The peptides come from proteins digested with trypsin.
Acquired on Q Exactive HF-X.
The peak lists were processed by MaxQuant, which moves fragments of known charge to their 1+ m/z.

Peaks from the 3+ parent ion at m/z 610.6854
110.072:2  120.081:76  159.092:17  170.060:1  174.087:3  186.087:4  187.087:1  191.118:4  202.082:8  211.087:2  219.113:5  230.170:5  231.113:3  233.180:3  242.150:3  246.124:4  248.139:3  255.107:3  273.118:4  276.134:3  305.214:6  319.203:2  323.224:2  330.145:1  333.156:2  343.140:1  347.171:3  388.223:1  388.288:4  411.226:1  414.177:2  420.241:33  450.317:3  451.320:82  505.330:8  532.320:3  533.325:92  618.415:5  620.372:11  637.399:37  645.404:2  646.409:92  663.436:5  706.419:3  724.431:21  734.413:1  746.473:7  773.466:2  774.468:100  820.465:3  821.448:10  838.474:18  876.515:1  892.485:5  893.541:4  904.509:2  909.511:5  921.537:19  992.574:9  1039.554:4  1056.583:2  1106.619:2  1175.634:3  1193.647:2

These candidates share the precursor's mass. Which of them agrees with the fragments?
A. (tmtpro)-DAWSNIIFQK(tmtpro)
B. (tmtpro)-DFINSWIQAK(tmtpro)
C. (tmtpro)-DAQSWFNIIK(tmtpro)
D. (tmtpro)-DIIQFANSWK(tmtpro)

(tmtpro)-DIIQFANSWK(tmtpro), candidate D.

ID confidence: high
Labelled peaks: 451.320: y1, 637.399: y2, 319.203: y2(2+), 724.431: y3, 838.474: y4, 909.511: y5, 1056.583: y6, 420.241: b1, 533.325: b2, 646.409: b3, 774.468: b4, 921.537: b5, 992.574: b6, 1106.619: b7, 1193.647: b8, 620.372: y2-NH3, 706.419: y3-H2O, 820.465: y4-H2O, 821.448: y4-NH3, 411.226: y4-NH3(2+), 892.485: y5-NH3, 1039.554: y6-NH3, 904.509: b5-NH3, 1175.634: b8-H2O, 505.330: a2, 618.415: a3, 746.473: a4, 893.541: a5, 174.087: internal NS-CO, 186.087: internal AN, 191.118: internal FA-CO, 202.082: internal NS, 219.113: internal FA, 242.150: internal IQ, 248.139: internal QF-CO, 255.107: internal ANS-H2O, 273.118: internal ANS, 276.134: internal QF, 333.156: internal FAN, 347.171: internal QFA, 120.081: imm. F, 159.092: imm. W, 305.214: cleaved tag